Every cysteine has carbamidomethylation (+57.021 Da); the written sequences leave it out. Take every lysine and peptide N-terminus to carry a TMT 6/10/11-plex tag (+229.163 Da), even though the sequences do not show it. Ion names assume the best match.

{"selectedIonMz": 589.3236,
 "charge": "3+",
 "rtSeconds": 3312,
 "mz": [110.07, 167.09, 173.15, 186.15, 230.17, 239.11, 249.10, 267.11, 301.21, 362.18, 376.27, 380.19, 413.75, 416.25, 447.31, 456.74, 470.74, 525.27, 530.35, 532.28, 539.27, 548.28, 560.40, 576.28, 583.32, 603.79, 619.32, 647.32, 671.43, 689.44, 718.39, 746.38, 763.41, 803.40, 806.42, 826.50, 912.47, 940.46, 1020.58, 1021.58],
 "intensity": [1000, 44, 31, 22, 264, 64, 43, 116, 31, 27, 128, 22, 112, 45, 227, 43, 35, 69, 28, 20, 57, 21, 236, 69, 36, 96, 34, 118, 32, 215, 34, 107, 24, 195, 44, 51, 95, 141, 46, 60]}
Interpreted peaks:
immonium H 110.07
whole tag 230.17
y3 560.40
y2 447.31
y4 689.44
b5 803.40
b6 940.46
y1 376.27
b3 647.32
int. HE 267.11
y5 2+ 413.75
b4 746.38
b8 2+ 603.79
a6 912.47
b2 576.28
int. HE-CO 239.11
b7 2+ 539.27
y5 826.50
y7 1020.58
b1 416.25
int. HE-H2O 249.10
precursor-H2O 3+ 583.32
b6 2+ 470.74
a3 619.32
a4 718.39
y4-H2O 671.43
int. HEI-H2O 362.18
int. HEI 380.19
a2 548.28
ID: WCAVGHHEIAK
Estimated probability: 99%
PTMs: only the fixed ones | Bond coverage: 10 of 10 | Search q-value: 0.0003 | Observed mass: 1764.949 Da

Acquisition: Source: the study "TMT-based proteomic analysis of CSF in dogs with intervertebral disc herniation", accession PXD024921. Source organism: Canis lupus familiaris. The sample: material: cerebrospinal fluid; multiplexed groups: intervertebral disc herniation and healthy control, with pooled internal standard. The protease used was trypsin. Instrument: Q Exactive Plus.